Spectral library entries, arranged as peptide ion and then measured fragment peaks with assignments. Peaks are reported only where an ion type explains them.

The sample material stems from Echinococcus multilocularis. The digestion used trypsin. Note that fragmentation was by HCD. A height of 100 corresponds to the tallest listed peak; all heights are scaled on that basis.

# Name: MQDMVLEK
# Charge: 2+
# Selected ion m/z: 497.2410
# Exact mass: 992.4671
m/z	I(rel)	annotation
72.081	23	Imm-V
84.045	10	Imm-E-H2O
84.081	19	Imm-K-NH3
86.097	28	Imm-L/I
101.071	20	Imm-Q
102.055	4	Imm-E
104.053	100	Imm-M
129.102	32	y1-H2O
130.087	13	y1-NH3
147.113	19	y1
243.080	7	b2-NH3
258.145	14	y2-H2O
276.155	12	y2
346.143	15	DMV internal
358.109	5	b3-NH3
375.136	11	b3
389.241	23	y3
422.716	3	y7-H2O^2
459.225	4	DMVL internal
488.309	5	y4
619.348	5	y5
734.376	13	y6
845.406	7	y7-NH3
862.433	4	y7
$$$$
Certainty: 99%

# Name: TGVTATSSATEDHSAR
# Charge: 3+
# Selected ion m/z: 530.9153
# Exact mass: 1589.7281
m/z	I(rel)	annotation
110.072	37	Imm-H
129.102	43	GV-CO internal
131.082	36	a2
145.097	63	TA-CO internal
155.082	14	TA-H2O internal
157.061	20	SS-H2O internal
157.097	8	GV internal
158.093	12	y1-NH3
159.076	100	b2
161.092	17	TS-CO internal
171.077	17	TS-H2O internal
173.092	65	TA internal
173.128	14	VT-CO internal
175.071	12	SS internal
175.119	29	y1
183.113	13	VT-H2O internal
189.087	17	TS internal
201.123	23	VT internal
240.134	22	b3-H2O
246.156	23	y2
256.129	12	TAT-H2O internal
258.145	44	b3
274.141	12	TAT internal
333.188	27	y3
341.183	16	b4-H2O
359.192	12	b4
408.185	16	y7^2
443.705	16	y8^2
470.247	81	y4
478.216	10	y9-H2O^2
487.220	25	y9^2
521.732	9	y10-H2O^2
572.252	16	y11-H2O^2
581.261	34	y11^2
585.275	41	y5
616.777	12	y12^2
617.280	13	y12^2+i
658.299	11	y13-H2O^2
667.303	12	y13^2
714.316	44	y6
797.350	11	y7-H2O
815.365	94	y7
886.400	64	y8
955.421	10	y9-H2O
973.435	64	y9
1042.452	10	y10-H2O
1060.465	57	y10
1161.511	27	y11
$$$$
Certainty: 99%

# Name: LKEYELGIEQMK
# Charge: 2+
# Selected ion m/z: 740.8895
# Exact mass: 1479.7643
m/z	I(rel)	annotation
102.055	3	Imm-E
104.053	2	Imm-M
129.102	100	y1-H2O
130.086	5	y1-NH3
136.076	4	Imm-Y
143.118	2	LG-CO internal
147.113	9	y1
171.113	2	LG internal
225.160	3	b2-NH3
240.100	2	EQ-H2O internal
242.186	14	b2
243.135	2	EL internal
258.109	4	EQ internal
265.117	2	EY-CO internal
275.102	2	EY-H2O internal
278.153	6	y2
293.113	3	EY internal
300.156	2	ELG internal
353.217	4	b3-H2O
371.230	14	b3
388.202	5	y3-H2O
389.186	6	y3-NH3
404.146	2	EYE-H2O internal
406.211	6	y3
413.240	2	ELGI internal
422.155	4	EYE internal
517.241	4	y4-H2O
534.294	2	b4
535.253	11	y4
648.340	3	y5
663.335	3	b5
684.346	7	y11^2
688.337	2	y6-NH3
705.359	19	y6
776.421	2	b6
818.443	13	y7
833.437	2	b7
947.488	8	y8
1110.549	14	y9
1221.581	5	y10-H2O
1222.568	3	y10-NH3
1239.590	18	y10
$$$$
Certainty: 99%